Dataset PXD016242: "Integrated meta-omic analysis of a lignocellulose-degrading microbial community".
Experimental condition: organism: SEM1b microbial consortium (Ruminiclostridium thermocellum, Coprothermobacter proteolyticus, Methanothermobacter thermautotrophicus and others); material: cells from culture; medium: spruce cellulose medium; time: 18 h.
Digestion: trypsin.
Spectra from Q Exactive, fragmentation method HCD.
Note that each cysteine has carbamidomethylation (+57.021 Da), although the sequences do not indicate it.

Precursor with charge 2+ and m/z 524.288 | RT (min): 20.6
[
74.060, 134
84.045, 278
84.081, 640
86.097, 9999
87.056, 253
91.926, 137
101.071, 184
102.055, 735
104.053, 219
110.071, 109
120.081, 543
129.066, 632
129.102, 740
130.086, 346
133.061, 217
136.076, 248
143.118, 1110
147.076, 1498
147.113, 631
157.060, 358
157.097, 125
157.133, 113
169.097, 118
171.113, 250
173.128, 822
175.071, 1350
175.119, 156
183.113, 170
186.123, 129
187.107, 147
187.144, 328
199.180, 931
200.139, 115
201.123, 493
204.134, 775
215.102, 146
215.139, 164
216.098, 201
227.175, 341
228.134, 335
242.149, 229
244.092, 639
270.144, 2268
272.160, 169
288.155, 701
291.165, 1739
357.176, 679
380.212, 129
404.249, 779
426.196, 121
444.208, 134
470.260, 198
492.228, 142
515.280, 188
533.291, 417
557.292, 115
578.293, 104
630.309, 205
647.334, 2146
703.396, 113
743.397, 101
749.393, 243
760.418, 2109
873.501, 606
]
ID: SSLLNELSGK
Confidence in the match: almost certain
Modifications: none; Elemental formula: C44H78N12O17; Monoisotopic mass: 1046.5608 Da; Share of listed intensity explained: 84%; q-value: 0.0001; From protein: tRNA modification GTPase MnmE (mnmE, A3DHY8); Protein positions: 235-244; Neutral mass: 1046.561 Da; Residues the ladder does not order: none
Annotated peaks:
[
74.060, 134 ?
84.045, 278 immonium E-H2O
84.081, 640 immonium K-NH3
86.097, 9999 immonium L/I
87.056, 253 immonium N
91.926, 137 ?
101.071, 184 ?
102.055, 735 immonium E
104.053, 219 ?
110.071, 109 ?
120.081, 543 ?
129.066, 632 ?
129.102, 740 y1-H2O+
130.086, 346 y1-NH3+
133.061, 217 ?
136.076, 248 ?
143.118, 1110 ?
147.076, 1498 a2+
147.113, 631 y1+
157.060, 358 b2-H2O+
157.097, 125 ?
157.133, 113 ?
169.097, 118 ?
171.113, 250 ?
173.128, 822 internal SL-CO
175.071, 1350 b2+
175.119, 156 ?
183.113, 170 internal SL-H2O
186.123, 129 y2-H2O+
187.107, 147 y2-NH3+
187.144, 328 ?
199.180, 931 internal LL-CO
200.139, 115 internal LN-CO
201.123, 493 internal SL
204.134, 775 y2+
215.102, 146 ?
215.139, 164 ?
216.098, 201 internal NE-CO
227.175, 341 internal LL
228.134, 335 internal LN
242.149, 229 ?
244.092, 639 internal NE
270.144, 2268 b3-H2O+
272.160, 169 ?
288.155, 701 b3+
291.165, 1739 y3+
357.176, 679 internal LNE
380.212, 129 ?
404.249, 779 y4+
426.196, 121 ?
444.208, 134 internal NELS
470.260, 198 internal LLNE
492.228, 142 ?
515.280, 188 b5+
533.291, 417 y5+
557.292, 115 ?
578.293, 104 ?
630.309, 205 y6-NH3+
647.334, 2146 y6+
703.396, 113 ?
743.397, 101 y7-NH3+
749.393, 243 ?
760.418, 2109 y7+
873.501, 606 y8+
]